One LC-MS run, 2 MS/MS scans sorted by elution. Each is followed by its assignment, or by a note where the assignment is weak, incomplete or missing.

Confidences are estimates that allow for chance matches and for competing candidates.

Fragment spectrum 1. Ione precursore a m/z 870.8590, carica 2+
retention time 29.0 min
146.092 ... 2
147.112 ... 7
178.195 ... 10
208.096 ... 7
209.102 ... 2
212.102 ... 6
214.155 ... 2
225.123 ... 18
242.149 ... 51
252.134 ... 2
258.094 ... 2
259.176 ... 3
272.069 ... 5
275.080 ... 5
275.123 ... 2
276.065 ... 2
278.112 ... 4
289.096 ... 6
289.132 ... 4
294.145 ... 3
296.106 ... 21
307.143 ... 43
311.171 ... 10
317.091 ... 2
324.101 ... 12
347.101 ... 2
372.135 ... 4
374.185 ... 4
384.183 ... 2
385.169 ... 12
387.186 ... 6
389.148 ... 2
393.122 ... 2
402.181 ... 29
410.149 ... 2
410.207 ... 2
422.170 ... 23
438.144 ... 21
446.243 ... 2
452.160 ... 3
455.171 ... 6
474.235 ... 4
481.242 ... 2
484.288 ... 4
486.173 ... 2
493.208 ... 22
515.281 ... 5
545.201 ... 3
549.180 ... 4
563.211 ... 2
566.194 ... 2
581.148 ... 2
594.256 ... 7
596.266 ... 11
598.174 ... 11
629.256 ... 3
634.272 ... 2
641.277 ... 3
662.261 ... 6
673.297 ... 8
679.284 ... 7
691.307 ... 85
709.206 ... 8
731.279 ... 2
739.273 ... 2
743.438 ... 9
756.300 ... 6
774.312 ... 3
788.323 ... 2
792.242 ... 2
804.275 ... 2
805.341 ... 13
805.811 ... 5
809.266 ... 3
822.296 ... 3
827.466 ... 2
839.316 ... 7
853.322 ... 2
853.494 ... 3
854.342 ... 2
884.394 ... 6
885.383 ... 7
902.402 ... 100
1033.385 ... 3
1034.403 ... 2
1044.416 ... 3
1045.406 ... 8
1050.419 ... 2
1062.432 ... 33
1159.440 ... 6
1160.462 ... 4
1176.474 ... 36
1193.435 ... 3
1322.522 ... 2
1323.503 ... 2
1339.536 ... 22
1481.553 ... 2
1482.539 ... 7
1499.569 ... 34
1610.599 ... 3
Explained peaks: nothing assigned
Proposed peptide: no confident match

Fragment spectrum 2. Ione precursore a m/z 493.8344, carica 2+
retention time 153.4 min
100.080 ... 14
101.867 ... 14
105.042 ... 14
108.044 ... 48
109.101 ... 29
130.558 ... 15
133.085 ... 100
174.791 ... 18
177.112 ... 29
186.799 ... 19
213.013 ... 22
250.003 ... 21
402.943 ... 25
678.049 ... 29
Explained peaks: nothing assigned
Proposed peptide: no peptide assigned

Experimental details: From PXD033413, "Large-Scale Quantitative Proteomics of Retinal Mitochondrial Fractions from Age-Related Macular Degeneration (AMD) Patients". The sample comes from Homo sapiens. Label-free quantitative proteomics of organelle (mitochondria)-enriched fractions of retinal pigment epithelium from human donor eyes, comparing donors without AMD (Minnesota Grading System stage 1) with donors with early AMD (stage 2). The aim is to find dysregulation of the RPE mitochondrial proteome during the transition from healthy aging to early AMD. Experimental condition: material: retinal pigment epithelium, organelle-enriched fraction; clinical group: no AMD (Minnesota Grading System stage 1). The digestion used trypsin. Instrument = Orbitrap Fusion Lumos.